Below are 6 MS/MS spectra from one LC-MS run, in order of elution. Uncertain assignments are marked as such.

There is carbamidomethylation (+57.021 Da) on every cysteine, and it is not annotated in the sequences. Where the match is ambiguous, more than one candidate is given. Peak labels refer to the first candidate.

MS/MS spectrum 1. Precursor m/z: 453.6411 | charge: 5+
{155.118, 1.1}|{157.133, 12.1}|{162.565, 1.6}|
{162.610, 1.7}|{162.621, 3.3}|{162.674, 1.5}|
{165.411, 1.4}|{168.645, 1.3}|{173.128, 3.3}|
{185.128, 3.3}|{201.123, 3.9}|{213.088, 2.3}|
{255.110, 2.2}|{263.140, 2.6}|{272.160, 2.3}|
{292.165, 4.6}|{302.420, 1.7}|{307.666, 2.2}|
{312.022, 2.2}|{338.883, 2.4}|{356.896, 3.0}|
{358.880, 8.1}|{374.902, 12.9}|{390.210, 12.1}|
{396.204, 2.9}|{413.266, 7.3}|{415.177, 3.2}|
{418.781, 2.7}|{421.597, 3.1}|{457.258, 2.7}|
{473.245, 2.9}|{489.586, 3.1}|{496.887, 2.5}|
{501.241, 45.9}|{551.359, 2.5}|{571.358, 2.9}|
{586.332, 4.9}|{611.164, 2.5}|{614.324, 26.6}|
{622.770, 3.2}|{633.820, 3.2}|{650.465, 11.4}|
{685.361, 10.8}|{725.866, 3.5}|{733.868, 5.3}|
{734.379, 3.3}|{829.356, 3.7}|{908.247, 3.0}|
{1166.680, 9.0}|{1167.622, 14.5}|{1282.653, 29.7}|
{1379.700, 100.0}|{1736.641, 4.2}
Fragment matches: 551.359 = y4, 1167.622 = y9, 1282.653 = y10, 1379.700 = y11, 733.868 = y12(2+), 489.586 = y12(3+), 501.241 = b4, 614.324 = b5, 307.666 = b5(2+), 685.361 = b6, 255.110 = b2-17, 473.245 = a4, 586.332 = a5, 157.133 = int(LA-28), 173.128 = int(IS-28), 185.128 = int(LA), 201.123 = int(IS), 213.088 = int(PN(deam)), 272.160 = int(AIS), 292.165 = int(YK)
Top hit: DRTQLAISPN(deam)NHEVHIYKK
Confidence in the match: 55%
Lower-ranked matches: DRTQLAISPNN(deam)HEVHIYKK, 25%; DRTQIAISPN(deam)NHEVHIYKK, 5%

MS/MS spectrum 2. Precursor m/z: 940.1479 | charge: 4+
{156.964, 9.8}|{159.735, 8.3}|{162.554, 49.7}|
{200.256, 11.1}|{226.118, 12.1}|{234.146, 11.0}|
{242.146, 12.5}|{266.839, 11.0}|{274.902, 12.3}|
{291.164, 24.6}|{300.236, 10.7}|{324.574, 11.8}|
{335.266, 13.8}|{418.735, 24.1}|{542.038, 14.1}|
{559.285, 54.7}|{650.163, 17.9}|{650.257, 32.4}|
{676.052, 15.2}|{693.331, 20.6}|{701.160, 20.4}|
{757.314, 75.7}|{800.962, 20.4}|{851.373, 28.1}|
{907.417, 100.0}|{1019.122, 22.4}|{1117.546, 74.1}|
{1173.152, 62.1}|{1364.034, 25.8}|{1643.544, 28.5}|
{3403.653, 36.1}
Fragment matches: 234.146 = y2, 291.164 = y3, 693.331 = y6, 907.417 = y8, 1117.546 = y10, 559.285 = y10(2+), 242.146 = b3, 757.314 = int(PQTWED)
Top hit: GAIPQTWEDPGHKDNDTGCCGDNDPIDVCEIGSK
Confidence in the match: 60%

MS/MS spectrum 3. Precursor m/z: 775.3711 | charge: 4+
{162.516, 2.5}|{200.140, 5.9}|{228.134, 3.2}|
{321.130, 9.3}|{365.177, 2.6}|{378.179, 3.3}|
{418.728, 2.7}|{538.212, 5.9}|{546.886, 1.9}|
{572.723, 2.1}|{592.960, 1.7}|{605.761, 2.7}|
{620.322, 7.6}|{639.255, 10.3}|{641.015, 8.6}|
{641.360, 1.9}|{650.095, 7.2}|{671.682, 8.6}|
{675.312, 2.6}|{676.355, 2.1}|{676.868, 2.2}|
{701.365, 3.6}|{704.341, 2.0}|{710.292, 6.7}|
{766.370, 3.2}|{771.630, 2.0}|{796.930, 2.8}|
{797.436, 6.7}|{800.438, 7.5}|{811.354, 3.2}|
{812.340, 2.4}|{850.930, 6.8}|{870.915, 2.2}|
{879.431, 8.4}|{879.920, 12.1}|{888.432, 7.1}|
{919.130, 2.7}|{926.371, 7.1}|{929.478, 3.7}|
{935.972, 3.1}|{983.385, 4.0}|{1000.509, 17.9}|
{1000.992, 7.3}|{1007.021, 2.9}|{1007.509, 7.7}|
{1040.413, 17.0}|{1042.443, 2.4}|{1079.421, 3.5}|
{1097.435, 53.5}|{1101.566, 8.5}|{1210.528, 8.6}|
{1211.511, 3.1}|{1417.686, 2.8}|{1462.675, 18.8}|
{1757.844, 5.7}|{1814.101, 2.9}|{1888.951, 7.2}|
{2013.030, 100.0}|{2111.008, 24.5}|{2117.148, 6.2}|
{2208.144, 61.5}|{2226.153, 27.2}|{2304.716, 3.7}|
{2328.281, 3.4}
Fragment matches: 378.179 = y3, 538.212 = y4, 639.255 = y5, 710.292 = y6, 811.354 = y7, 926.371 = y8, 983.385 = y9, 1040.413 = y10, 1097.435 = y11, 1210.528 = y12, 605.761 = y12(2+), 228.134 = b2, 701.365 = b6, 800.438 = b7, 929.478 = b8, 1000.509 = b9, 1101.566 = b10, 888.432 = b16(2+), 1888.951 = b17, 1079.421 = y11-18, 1757.844 = b16-18, 879.431 = b16-18(2+), 879.920 = b16-17(2+), 935.972 = b17-18(2+), 200.140 = a2
Top hit: NLMDKVVEATKN(deam)GCITIIGGGDTATCCAK
Confidence in the match: 90%
Intensity explained: 37%
Bonds covered: 17 of 28
Order not shown by the fragments: N1-L2, M3-V6, K11-T16, C27-K29

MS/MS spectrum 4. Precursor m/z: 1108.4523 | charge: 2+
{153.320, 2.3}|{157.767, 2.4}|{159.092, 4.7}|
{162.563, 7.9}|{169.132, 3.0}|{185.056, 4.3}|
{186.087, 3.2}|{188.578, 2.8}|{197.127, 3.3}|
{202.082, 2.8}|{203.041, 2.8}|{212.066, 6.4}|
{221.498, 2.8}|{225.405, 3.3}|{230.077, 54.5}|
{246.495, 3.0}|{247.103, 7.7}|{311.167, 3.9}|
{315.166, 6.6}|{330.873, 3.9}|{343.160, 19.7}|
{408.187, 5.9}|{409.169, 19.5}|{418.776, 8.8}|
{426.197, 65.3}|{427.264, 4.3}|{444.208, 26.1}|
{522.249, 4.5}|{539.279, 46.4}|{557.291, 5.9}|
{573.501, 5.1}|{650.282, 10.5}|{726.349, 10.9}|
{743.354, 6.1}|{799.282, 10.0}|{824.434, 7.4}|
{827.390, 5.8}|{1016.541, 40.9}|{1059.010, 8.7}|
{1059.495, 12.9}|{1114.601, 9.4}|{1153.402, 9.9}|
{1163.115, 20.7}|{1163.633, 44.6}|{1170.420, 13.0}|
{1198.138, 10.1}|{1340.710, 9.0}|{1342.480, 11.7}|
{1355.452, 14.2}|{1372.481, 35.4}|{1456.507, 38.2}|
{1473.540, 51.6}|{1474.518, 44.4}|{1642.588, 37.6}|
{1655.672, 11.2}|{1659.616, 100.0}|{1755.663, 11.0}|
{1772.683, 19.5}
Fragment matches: 247.103 = y2, 799.282 = y8, 1170.420 = y11, 1372.481 = y13, 1473.540 = y14, 1659.616 = y15, 1772.683 = y16, 230.077 = b2, 343.160 = b3, 444.208 = b4, 557.291 = b5, 1655.672 = b14, 1153.402 = y11-17, 1355.452 = y13-17, 1456.507 = y14-17, 1642.588 = y15-17, 1755.663 = y16-17, 212.066 = b2-18, 426.197 = b4-18, 539.279 = b5-18, 726.349 = b6-17, 827.390 = b7-17, 202.082 = a2, 315.166 = a3, 186.087 = int(AN), 159.092 = Imm-W
Top hit: DNLTLWTSDQQDSEAGDANN + a sodium ion in place of a proton (+21.982 Da) (site open)
Confidence in the match: 90%

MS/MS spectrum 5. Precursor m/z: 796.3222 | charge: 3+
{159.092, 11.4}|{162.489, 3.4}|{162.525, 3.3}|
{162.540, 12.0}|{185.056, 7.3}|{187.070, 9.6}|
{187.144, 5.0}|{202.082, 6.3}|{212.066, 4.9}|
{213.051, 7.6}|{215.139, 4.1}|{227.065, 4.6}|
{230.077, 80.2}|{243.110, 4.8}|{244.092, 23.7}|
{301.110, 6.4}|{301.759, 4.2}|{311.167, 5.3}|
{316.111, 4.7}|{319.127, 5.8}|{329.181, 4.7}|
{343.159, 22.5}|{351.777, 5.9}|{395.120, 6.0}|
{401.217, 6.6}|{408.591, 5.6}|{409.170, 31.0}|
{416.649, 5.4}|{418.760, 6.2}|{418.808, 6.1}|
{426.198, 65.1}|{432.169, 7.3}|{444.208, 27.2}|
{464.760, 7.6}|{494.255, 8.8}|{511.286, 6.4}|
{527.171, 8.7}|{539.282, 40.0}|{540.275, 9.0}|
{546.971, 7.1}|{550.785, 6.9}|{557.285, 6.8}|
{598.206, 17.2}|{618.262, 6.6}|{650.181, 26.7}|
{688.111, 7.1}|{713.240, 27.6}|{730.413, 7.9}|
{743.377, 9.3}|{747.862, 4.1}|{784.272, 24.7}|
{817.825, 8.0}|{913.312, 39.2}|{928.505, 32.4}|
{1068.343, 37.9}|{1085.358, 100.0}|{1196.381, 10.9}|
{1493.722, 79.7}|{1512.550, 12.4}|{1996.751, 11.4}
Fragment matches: 319.127 = y3, 527.171 = y5, 598.206 = y6, 713.240 = y7, 784.272 = y8, 913.312 = y9, 1085.358 = y11, 230.077 = b2, 343.159 = b3, 444.208 = b4, 557.285 = b5, 743.377 = b6, 244.092 = y2-18, 301.110 = y3-18, 1068.343 = y11-17, 1196.381 = y12-17, 212.066 = b2-18, 213.051 = b2-17, 426.198 = b4-18, 539.282 = b5-18, 202.082 = a2, 187.070 = int(AD), 187.144 = int(LT-28), 215.139 = int(LT), 243.110 = int(NQ), 316.111 = int(DEA), 329.181 = int(NLT), 395.120 = int(DAGE(na)), 401.217 = int(TLW), 432.169 = int(TSEN), 159.092 = Imm-W
Top hit: DNLTLWTSENQGDEADAGEGEN + a sodium ion in place of a proton (+21.982 Da) (site open)
Confidence in the match: 90%

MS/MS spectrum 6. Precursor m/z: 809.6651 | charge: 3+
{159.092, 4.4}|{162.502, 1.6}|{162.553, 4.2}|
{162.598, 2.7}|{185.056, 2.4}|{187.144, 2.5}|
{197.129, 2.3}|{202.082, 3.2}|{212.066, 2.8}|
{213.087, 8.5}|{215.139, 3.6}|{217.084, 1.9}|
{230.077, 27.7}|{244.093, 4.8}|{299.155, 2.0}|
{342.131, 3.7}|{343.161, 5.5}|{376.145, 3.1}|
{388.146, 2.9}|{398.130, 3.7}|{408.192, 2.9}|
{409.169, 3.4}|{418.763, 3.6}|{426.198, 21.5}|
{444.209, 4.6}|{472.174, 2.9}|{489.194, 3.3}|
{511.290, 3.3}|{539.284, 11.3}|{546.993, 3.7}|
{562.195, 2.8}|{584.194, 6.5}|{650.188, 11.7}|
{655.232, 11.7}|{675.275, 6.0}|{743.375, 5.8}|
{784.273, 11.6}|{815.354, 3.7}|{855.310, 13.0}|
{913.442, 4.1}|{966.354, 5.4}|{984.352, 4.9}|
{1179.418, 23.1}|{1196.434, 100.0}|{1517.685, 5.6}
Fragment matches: 398.130 = y4, 584.194 = y6, 655.232 = y7, 784.273 = y8, 855.310 = y9, 984.352 = y10, 1196.434 = y12, 230.077 = b2, 343.161 = b3, 444.209 = b4, 743.375 = b6, 1179.418 = y12-17, 212.066 = b2-18, 426.198 = b4-18, 539.284 = b5-18, 913.442 = b8-18, 202.082 = a2, 187.144 = int(LT-28), 197.129 = int(LT-18), 213.087 = int(PD), 215.139 = int(LT), 244.093 = int(GEG), 342.131 = int(PDE), 388.146 = int(SDNA), 159.092 = Imm-W
Top hit: DNLTLWTSDNAPDEAEAGEGGEN + a sodium ion in place of a proton (+21.982 Da) (site open)
Confidence in the match: 90%

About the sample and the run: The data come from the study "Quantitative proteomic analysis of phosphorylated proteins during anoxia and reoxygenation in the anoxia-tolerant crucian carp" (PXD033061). Sample species: Carassius carassius. Conditions of this sample: material: brain; extract: phosphopeptides (TiO2 enrichment). The proteins underwent trypsin digestion. Spectra were acquired on Q Exactive.